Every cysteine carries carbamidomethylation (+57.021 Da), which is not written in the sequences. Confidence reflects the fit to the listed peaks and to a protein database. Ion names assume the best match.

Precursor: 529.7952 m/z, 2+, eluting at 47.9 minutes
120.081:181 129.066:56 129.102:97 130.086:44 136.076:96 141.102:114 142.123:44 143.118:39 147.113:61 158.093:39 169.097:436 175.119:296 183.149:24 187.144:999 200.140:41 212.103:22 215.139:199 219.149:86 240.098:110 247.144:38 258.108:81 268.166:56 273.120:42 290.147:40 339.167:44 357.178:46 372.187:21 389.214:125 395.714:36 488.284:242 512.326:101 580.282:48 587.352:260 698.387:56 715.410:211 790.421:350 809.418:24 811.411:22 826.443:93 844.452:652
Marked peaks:
y1 +R	175.119
y2 +D	290.147
y3 +V	389.214
y4 +V	488.284
y5 +V	587.352
y6 +Q	715.410
y7 +E	844.452
b2 +TI	215.139
y1-NH3	158.093
y2-NH3	273.120
y3-NH3	372.187
y6-NH3	698.387
y7-H2O	826.443
a2	187.144
int EQ-H2O	240.098
int EQ	258.108
int EQV-H2O	339.167
int EQV	357.178
Putative peptide: TIEQVVVDR (confident, 99%)
Modified residues: none
Elemental formula: C45H79N13O16
Cleavages seen: 7 of 8
Source protein: Rhamnogalacturonase A/B/Epimerase-like pectate lyase domain-containing protein (LOC101265794, A0A3Q7F2N3)
Position in protein: 388-396
Species: Solanum lycopersicum
Order not shown by the fragments: T1-I2

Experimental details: The sample under study is from Solanum lycopersicum. Sample conditions: strain: Micro-Tom; material: stamens from 10 mm floral buds. Digestion: trypsin. Data were collected on Q Exactive.